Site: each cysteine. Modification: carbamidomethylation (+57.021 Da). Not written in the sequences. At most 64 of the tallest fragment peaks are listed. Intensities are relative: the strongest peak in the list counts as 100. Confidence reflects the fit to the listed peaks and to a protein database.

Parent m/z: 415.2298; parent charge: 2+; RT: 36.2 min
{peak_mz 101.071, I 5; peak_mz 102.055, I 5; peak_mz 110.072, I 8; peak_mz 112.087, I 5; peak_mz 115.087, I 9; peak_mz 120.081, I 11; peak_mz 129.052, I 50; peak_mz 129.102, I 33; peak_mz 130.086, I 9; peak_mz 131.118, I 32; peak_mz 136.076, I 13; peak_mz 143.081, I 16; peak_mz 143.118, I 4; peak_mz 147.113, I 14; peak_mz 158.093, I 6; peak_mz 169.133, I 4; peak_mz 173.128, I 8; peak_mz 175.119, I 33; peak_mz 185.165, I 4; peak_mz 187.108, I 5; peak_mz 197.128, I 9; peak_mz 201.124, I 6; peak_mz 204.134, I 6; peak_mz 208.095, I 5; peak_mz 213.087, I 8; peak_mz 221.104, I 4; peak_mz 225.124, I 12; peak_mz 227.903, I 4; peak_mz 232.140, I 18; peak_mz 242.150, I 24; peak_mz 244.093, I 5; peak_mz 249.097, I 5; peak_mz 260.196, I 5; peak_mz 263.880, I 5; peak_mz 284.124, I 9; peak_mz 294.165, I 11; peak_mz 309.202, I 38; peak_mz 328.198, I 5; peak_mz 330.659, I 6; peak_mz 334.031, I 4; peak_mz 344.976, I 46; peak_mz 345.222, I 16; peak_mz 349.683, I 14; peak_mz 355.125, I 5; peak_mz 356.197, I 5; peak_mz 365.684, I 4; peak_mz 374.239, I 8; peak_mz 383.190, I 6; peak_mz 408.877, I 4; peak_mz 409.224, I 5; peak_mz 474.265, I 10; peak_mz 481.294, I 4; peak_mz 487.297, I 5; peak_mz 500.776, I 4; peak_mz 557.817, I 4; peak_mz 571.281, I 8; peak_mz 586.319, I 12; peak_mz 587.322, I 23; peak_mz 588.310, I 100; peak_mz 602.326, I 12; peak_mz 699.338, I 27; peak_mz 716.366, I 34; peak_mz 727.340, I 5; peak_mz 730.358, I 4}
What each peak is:
* 175.119 = y1
* 232.140 = y2
* 345.222 = y3
* 474.265 = y4
* 588.310 = y5
* 716.366 = y6
* 242.150 = b2
* 356.197 = b3
* 158.093 = y1-NH3
* 571.281 = y5-NH3
* 699.338 = y6-NH3
* 349.683 = y6-H2O^2
* 225.124 = b2-NH3
* 328.198 = a3
* 101.071 = immonium Q
* 102.055 = immonium E
* 112.087 = immonium R-NH3
Potential peptides:
1) LQNELGR | very high
Theoretical neutral mass: 828.4454 Da
Matched intensity: 40%
Backbone bonds with an ion: 6 of 6
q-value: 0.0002
Protein: Lanosterol synthase (Lss, Q8BLN5)
Location: 27-33
Organism: Mus musculus
Precursor neutral mass: 828.445 Da
Residues the ladder does not order: none

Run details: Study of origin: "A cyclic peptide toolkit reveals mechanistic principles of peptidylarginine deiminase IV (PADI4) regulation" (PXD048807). This one is from Mus musculus. Conditions of this sample: strain: E14 mouse embryonic stem cells; material: cell lysate; genotype: stable expression of human PADI4; extract: cyclic peptide pull-down. The protease here was trypsin. Data were collected with HCD fragmentation on Q Exactive.